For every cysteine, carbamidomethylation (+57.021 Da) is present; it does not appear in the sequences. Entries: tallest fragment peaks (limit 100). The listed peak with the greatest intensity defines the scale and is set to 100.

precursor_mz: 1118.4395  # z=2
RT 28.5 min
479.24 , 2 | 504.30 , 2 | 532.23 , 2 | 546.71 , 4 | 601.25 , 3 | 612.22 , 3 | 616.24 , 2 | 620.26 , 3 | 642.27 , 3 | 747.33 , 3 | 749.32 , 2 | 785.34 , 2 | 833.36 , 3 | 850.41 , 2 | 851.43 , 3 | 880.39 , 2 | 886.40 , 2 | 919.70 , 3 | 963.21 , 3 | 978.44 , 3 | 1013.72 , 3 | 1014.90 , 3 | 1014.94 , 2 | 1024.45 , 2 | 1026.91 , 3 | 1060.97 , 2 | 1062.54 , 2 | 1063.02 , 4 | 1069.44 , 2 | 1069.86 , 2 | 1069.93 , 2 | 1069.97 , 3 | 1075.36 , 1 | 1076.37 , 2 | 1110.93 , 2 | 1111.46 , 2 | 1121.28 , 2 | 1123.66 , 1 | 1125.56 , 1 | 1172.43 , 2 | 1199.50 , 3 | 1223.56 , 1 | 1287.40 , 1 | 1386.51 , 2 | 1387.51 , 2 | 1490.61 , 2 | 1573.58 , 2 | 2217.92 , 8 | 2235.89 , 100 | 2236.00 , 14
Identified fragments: 2235.89 (precursor), 833.36 (y8-NH3), 1069.93 (precursor-H3PO4²⁺ isotope), 479.24 (y5), 1076.37 (b9-H3PO4), 616.24 (b5), 1062.54 (y10), 1387.51 (b11 isotope), 1386.51 (b11), 850.41 (y8), 1069.44 (precursor-H3PO4²⁺), 1287.40 (b10)
Candidate peptides:
#1 EGQWDCS[Phospho]ACLVQNEGSSTK (90%)
Modified residues: phosphorylation on S7
Theoretical neutral mass: 2234.8610 Da
Precursor error: +1.6 ppm
Share of listed intensity explained: 54%
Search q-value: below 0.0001
Protein: E3 SUMO-protein ligase RanBP2 (RANBP2, P49792)
Organism: Homo sapiens
Residues the ladder does not order: E1-D5, C6-C9, Q12-E14, G15-K19

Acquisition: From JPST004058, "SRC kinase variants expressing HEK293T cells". The sample derives from Homo sapiens. The proteins underwent trypsin digestion.